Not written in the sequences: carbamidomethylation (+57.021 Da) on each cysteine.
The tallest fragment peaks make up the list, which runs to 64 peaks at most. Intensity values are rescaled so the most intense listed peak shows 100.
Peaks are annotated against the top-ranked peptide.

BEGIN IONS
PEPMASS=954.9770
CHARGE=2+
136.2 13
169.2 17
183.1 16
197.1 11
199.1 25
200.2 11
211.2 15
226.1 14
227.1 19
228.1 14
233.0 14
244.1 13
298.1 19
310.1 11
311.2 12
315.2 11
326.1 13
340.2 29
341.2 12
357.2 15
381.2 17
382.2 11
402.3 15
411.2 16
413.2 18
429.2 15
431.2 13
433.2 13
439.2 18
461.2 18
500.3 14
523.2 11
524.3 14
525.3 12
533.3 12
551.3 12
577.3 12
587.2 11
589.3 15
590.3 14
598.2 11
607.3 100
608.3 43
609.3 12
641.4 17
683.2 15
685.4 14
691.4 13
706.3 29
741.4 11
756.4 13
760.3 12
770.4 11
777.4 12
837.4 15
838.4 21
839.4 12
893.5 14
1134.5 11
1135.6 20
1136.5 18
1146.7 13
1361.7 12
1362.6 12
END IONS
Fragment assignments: [(310.1, "y2 +YK"), (381.2, "y3 +A"), (607.3, "y5 +PE"), (706.3, "y6 +V"), (837.4, "y7 +M"), (641.4, "y11++"), (589.3, "y5-H2O"), (136.2, "imm Y"), (608.3, "y5 M+1")]
Potential peptides:
1. SGGSPLEALM[+15.9949]IMVPEAYK (highly likely, 90%)
Mods: oxidation on M10
Chemical formula: C84H137N19O27S2
Calculated mass: 1907.9373 Da
Share of listed intensity explained: 25%
Bonds covered: 6 of 17
Protein: glutamate synthase (ferredoxin) (Tery_0466, Q119A1)
Protein positions: 310-327
Order taken from the database: S1-E7, A8-I11, P14-E15, Y17-K18

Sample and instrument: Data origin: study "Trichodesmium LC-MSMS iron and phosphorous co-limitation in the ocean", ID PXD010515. The biological material was derived from Trichodesmium erythraeum IMS101. Sample details: strain: IMS101. The digest was prepared with trypsin. The peptides were measured on Orbitrap Fusion. Fragment tolerance: 0.5 m/z.